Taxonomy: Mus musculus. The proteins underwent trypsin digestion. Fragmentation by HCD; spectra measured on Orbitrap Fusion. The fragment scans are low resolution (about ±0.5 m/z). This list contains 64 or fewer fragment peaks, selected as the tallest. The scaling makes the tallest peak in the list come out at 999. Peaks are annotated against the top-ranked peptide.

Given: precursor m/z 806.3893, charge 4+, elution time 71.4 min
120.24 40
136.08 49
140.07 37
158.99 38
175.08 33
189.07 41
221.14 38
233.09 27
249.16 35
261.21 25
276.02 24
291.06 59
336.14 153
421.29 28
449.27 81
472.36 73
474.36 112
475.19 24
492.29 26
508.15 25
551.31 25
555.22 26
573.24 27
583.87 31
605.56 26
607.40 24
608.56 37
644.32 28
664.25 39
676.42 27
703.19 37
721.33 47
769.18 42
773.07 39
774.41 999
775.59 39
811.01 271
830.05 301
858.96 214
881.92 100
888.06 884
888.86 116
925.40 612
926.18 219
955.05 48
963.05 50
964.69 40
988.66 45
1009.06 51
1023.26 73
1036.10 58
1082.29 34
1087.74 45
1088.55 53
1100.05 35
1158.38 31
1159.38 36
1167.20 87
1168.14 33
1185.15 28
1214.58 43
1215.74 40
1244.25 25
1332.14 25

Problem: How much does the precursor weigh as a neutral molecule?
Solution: With 1.00728 as the proton mass, (m/z − 1.00728) × 4 = 3221.528 Da.

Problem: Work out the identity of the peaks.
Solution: 120.24 Imm-F, 136.08 Imm-Y, 158.99 Imm-W, 175.08 y1, 189.07 b2, 336.14 b3, 449.27 b4, 474.36 y3, 475.19 y3 13C, 676.42 y5, 811.01 y20³⁺ or b15-H2O²⁺, 830.05 y21³⁺, 858.96 y22³⁺, 881.92 y23-H2O³⁺, 888.06 y23³⁺, 925.40 y24³⁺, 988.66 y16²⁺, 1167.20 y19²⁺, 1244.25 y21²⁺

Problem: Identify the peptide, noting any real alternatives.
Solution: GMFLISSGPPEMYEVHAASRDDRTTWIR - confident

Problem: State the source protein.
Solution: Rho guanine nucleotide exchange factor 2 (Arhgef2, Q60875), residues 538 to 565.

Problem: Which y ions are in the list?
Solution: y1, y3, y5, y16, y19, y21, y22, y23 and y24.

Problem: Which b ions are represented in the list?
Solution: b2, b3 and b4.

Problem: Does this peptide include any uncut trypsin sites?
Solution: Missed after R20 and R23; count 2.